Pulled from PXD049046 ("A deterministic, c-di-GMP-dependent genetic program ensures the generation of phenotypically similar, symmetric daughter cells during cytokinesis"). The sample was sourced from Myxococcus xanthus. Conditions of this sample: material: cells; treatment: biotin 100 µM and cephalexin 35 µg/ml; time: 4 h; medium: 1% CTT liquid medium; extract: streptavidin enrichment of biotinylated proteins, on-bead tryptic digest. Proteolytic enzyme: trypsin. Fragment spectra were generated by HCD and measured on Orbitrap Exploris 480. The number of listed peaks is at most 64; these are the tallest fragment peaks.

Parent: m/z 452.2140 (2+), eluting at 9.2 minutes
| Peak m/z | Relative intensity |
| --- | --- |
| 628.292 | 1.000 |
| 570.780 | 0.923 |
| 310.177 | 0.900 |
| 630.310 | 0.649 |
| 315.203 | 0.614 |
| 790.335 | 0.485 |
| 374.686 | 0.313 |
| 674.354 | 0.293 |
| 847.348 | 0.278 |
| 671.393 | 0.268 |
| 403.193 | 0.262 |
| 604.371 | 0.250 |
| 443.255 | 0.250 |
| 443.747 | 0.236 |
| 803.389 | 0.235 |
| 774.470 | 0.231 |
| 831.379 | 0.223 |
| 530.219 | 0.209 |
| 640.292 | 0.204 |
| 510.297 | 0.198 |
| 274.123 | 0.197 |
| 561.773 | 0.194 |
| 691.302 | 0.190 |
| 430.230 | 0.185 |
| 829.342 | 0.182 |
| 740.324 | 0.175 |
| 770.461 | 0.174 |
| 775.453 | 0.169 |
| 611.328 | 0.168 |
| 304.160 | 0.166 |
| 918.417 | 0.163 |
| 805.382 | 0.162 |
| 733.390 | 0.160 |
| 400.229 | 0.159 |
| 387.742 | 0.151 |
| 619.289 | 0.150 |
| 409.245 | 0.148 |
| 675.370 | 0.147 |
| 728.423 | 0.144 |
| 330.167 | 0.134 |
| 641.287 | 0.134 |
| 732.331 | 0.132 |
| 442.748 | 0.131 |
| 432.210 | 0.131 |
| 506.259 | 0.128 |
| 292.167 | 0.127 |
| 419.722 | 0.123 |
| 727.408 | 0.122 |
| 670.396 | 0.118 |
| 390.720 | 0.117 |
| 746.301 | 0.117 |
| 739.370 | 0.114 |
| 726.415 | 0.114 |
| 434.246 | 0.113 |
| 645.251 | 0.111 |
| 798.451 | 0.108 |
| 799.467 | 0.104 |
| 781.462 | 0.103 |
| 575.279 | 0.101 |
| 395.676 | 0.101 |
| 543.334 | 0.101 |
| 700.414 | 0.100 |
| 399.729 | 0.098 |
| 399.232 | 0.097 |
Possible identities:
  LC[+57.0215]AEDPAK (confidence 98%)
Molecular formula: C37H62N10O14S
Theoretical neutral mass: 902.4168 Da
Precursor error: -3.7 ppm
Share of listed intensity explained: 16%
Bond coverage: 4 of 7
Precursor neutral mass: 902.413 Da
Residues the ladder does not order: A3-E4, P6-K8
Peaks accounted for: 315.203 [y3], 430.230 [y4], 630.310 [y6], 790.335 [y7], 395.676 [y7(2+)], 274.123 [b2]
Probable co-eluting peptide: TDEREDTTVYK, 3+, precursor 452.88. Ions: 310.177 [y2], 409.245 [y3], 510.297 [y4], 746.301 [b6], 847.348 [b7]